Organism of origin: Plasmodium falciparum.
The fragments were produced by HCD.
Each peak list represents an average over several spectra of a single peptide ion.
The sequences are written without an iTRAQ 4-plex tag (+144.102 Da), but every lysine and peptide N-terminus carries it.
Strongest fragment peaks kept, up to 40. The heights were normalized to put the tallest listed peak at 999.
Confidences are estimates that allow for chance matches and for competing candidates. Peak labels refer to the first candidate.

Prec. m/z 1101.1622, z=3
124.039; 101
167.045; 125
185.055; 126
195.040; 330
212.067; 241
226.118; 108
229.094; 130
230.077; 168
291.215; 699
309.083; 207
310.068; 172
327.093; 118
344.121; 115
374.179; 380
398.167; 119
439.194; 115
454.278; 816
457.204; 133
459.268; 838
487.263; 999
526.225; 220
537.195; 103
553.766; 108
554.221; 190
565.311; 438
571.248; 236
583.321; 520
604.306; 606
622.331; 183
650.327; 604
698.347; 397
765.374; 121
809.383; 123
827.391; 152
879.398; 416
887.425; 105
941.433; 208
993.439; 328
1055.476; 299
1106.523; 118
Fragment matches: 291.215: y1 +K | 454.278: y2 +Y | 583.321: y3 +E | 698.347: y4 +D | 827.391: y5 +E | 941.433: y6 +N | 1055.476: y7 +N | 374.179: b2 +DN | 487.263: b3 +I | 650.327: b4 +Y | 879.398: b6 +ND | 993.439: b7 +N | 1106.523: b8 +I | 565.311: y3-H2O | 809.383: y5-H2O | 459.268: a3 | 622.331: a4 | 229.094: internal-NN | 230.077: internal-ND | 344.121: internal-NDN | 457.204: internal-NDNI
Top candidate: DNIYNDNINNDNINNDNINNEDEYK (99%)
Backbone bonds with an ion: 13 of 24
Order not shown by the fragments: D1-N2, N5-D6, N9-I18